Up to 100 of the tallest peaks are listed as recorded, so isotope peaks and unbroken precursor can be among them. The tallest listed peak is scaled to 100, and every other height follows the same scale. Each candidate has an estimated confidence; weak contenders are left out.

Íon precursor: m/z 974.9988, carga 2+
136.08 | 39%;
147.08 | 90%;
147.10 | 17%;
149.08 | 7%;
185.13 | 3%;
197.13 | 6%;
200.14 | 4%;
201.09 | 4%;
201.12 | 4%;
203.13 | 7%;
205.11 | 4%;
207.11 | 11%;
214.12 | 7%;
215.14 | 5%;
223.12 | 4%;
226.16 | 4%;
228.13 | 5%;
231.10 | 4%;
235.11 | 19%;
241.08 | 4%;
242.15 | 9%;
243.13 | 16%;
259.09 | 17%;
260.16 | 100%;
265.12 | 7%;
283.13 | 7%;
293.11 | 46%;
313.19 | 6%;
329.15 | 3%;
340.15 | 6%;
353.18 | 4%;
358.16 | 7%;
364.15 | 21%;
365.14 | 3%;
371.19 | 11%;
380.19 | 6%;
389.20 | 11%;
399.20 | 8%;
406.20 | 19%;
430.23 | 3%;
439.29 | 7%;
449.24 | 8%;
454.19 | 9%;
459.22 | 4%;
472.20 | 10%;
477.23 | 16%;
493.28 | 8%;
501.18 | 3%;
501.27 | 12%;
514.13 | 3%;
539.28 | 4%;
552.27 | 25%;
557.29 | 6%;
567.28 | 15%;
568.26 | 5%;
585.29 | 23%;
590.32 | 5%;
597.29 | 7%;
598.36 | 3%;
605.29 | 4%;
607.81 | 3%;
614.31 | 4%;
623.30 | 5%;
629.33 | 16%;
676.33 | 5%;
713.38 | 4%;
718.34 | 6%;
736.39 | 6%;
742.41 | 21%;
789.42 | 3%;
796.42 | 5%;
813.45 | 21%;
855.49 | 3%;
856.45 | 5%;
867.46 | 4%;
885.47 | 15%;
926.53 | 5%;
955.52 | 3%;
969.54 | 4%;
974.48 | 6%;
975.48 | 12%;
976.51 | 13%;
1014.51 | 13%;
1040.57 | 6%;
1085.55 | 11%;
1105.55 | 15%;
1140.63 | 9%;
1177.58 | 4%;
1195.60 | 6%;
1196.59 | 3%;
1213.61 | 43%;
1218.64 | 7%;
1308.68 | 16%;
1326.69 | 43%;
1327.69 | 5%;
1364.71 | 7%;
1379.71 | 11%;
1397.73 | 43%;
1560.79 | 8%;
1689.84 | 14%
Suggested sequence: EEVNIKTAEAQLAYELQ [almost certain]
PTMs: none; Calculated monoisotopic mass: 1947.9789 Da; Mass error: +2.1 ppm; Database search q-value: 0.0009; Neutral mass: 1947.983 Da
Labelled peaks:
136.08 Imm-Y
147.08 y1
185.13 LA internal
200.14 NI-CO internal
201.09 AE internal
207.11 AY-CO internal
214.12 VN internal
228.13 NI internal
231.10 a2
235.11 AY internal
241.08 b2-H2O
242.15 y2-H2O
243.13 y2-NH3
259.09 b2
260.16 y2
265.12 YE-CO internal
293.11 YE internal
313.19 AQL internal
329.15 EAQ internal
340.15 b3-H2O
358.16 b3
364.15 AYE internal
371.19 y3-H2O
389.20 y3
406.20 YEL internal
430.23 KTAE internal
454.19 b4-H2O
472.20 b4
477.23 LAYE internal
552.27 y4
557.29 a5
567.28 b5-H2O
568.26 b5-NH3
585.29 b5
605.29 y5-H2O
623.30 y5
713.38 b6
736.39 y6
796.42 y14^2+
867.46 b8-H2O
885.47 b8
1014.51 b9
1085.55 b10
1195.60 b11-H2O
1213.61 b11
1308.68 b12-H2O
1326.69 b12
1327.69 b12 iso1
1364.71 y12
1379.71 b13-H2O
1397.73 b13
1560.79 b14
1689.84 b15

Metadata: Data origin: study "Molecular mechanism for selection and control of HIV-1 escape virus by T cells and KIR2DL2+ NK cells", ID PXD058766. The study covers Homo sapiens and Human immunodeficiency virus 1. HLA class I-peptide complexes immunoprecipitated with W6/32 from infected cells, acid-eluted, RP-HPLC pre-fractionated into odd/even pools; nanoLC C18 60 min gradient, Q Exactive HF-X DDA, HCD. Recorded for this sample: strain: CD4.221-C*12:02; material: B lymphoblastoid cells; treatment: HIV-1 NL4-3 PolV472A infection; genotype: virus Pol V472A mutant; time: 3 days post infection; extract: HLA class I peptides (W6/32 immunoprecipitation); fraction: even fraction pool. No protease was added before measurement.